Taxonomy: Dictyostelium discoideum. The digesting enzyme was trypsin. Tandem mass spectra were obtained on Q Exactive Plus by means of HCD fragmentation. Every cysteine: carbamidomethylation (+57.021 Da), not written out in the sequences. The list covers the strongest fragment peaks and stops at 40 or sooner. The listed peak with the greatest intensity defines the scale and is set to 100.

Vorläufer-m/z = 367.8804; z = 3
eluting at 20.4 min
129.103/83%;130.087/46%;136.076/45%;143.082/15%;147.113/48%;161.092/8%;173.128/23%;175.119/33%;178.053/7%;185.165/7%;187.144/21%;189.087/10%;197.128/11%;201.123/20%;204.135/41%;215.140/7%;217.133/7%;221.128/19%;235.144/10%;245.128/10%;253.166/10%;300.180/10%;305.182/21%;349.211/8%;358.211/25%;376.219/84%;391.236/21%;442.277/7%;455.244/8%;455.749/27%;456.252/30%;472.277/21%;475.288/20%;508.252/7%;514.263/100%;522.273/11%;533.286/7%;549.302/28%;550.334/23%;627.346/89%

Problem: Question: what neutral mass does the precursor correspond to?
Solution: By the relation M = (m/z − 1.00728) × 3, M is 1100.619 Da.

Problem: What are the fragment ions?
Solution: 129.10 (y1-H2O), 130.09 (y1-NH3), 147.11 (y1), 204.14 (y2), 253.17 (b2-NH3), 305.18 (y3), 358.21 (y4-H2O), 376.22 (y4), 475.29 (y5), 514.26 (b4), 627.35 (b5)

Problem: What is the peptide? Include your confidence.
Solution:
1. LREDLVATGK (99%)

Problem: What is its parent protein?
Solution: Probable asparagine synthetase [glutamine-hydrolyzing] (asns, Q54MB4), residues 84 to 93.

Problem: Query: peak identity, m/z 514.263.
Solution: Peak m/z 514.263 -> b4: the first 4 residues (LRED), charge 1+.

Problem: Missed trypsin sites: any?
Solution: Yes; the enzyme missed 1, after R2.

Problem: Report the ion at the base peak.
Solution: The ion at m/z 514.263 is b4, corresponding to the first 4 residues (LRED), charge 1+.